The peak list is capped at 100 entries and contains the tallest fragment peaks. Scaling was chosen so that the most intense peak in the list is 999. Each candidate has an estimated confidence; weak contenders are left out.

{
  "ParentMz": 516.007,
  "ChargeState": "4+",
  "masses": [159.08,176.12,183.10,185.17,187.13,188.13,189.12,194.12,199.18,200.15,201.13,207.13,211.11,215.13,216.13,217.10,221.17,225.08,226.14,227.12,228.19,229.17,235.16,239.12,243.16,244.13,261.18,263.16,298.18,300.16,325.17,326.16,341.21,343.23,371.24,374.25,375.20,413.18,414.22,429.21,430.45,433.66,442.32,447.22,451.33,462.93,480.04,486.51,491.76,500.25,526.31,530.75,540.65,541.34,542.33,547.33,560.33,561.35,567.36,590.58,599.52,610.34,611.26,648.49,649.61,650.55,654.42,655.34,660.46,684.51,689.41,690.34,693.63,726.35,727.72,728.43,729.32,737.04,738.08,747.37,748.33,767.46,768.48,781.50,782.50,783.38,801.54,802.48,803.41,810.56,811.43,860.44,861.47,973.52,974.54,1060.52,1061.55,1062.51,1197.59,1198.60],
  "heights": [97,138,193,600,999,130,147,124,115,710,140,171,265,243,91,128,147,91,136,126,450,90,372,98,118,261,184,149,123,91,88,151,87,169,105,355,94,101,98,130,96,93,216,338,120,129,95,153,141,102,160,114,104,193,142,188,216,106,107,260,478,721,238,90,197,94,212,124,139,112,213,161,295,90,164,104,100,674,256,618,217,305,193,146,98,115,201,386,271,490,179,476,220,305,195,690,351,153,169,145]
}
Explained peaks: 185.17 (y1) | 200.15 (a2) | 211.11 (b2-NH3) | 228.19 (b2) | 300.16 (y2) | 325.17 (b3-H2O) | 326.16 (b3-NH3) | 343.23 (b3) | 374.25 (y5^2) | 429.21 (y3-H2O) | 442.32 (b4) | 447.22 (y3) | 530.75 (y8^2) | 599.52 (y9^2) | 610.34 (y4) | 611.26 (y4+i) | 693.63 (y11^2) | 726.35 (b13^2) | 737.04 (y12^2) | 747.37 (y5) | 748.33 (y5+i) | 810.56 (y13^2) | 860.44 (y6) | 861.47 (y6+i) | 973.52 (y7) | 974.54 (y7+i) | 1060.52 (y8) | 1061.55 (y8+i) | 1197.59 (y9) | 1198.60 (y9+i)
First choice: VQDVFSSTHSLLHYFDR[Label:13C(6)15N(4)] (confident, 99%)
Modifications: a heavy SILAC label on R17 | Theoretical neutral mass: 2059.9991 Da | Backbone bonds with an ion: 14 of 16 | Source protein: Anaphase-promoting complex subunit 5 (ANAPC5, Q9UJX4) | Precursor neutral mass: 2059.999 Da | Residues the ladder does not order: V1-Q2, S7-T8

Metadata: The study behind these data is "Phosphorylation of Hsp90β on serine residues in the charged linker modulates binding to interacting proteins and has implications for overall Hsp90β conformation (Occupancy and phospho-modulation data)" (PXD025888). The specimen is from Homo sapiens. Spectra were acquired on Orbitrap Fusion. The fragment scans are low resolution (about ±0.5 m/z).